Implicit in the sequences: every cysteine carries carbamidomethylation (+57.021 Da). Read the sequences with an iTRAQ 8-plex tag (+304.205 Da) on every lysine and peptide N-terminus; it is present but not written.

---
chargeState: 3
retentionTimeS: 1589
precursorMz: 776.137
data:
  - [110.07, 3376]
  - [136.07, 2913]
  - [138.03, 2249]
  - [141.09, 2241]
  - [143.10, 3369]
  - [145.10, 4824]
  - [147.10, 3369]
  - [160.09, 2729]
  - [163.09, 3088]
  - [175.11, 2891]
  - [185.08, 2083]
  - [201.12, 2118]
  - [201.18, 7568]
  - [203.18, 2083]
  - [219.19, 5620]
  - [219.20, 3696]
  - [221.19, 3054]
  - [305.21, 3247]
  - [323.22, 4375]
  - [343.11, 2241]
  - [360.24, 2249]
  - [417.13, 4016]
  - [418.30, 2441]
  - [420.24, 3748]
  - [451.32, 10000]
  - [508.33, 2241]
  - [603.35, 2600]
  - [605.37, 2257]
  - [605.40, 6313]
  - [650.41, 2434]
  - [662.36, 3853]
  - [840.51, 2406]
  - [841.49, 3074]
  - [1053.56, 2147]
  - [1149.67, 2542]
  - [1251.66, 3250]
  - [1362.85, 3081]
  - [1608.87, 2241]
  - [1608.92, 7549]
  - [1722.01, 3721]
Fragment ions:
451.32 y1 +K
508.33 y2 +G
605.40 y3 +P
1362.85 b6
1608.92 b8 +MD
1722.01 b9 +I
305.21 cleaved tag
Proposed sequence: KIHLFDMDIPGK, high
PTMs: only the fixed ones; Monoisotopic mass: 2325.3647 Da; Residues the ladder does not order: K1-D6, M7-D8

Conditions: organism=Arachis hypogaea. Conditions of this sample: run type: fraction series; material: shell; extract: high-pH reversed-phase peptide fraction; itraq channels: mixed treatment conditions. The peptides result from digestion with trypsin. The experiment used TripleTOF 5600 as its mass spectrometer.